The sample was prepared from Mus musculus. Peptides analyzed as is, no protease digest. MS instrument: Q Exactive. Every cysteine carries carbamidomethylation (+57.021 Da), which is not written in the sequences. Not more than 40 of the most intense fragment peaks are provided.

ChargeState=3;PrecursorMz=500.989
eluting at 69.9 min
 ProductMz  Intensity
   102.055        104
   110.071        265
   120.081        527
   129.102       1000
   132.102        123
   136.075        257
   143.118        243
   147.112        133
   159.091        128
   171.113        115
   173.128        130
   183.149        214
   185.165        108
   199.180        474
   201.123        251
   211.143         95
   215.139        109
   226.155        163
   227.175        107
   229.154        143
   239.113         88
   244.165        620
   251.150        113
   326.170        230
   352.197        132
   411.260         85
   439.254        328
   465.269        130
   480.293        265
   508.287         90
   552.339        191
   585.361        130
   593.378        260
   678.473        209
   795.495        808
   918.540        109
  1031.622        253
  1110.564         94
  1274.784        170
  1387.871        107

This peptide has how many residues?
Its length is 13 residues.

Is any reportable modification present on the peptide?
No modification to report.

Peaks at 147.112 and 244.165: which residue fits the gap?
Delta = 97.053; match: proline (P) (residue mass 97.053).

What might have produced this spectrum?
IIKTHLPIDLLPK
Reliability: 0.99

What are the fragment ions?
129.102: y1-H2O+, 795.495: y7+, 244.165: y2+, 199.180: a2+, 439.254: internal LPID, 110.071: H immonium, 480.293: internal IKTH, 593.378: b5+, 1031.622: b9+, 326.170: internal PID, 552.339: internal PIDLL, 1274.784: y11+, 226.155: y2-H2O+, 147.112: y1+, 352.197: internal THL, 585.361: y5+, 227.175: b2+, 1387.871: y12+

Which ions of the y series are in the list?
y1, y2, y5, y7, y11 and y12.

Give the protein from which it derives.
Sulfotransferase 1B1 (Sult1b1, Q9QWG7), residues 105 to 117.

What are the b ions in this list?
b2, b5 and b9.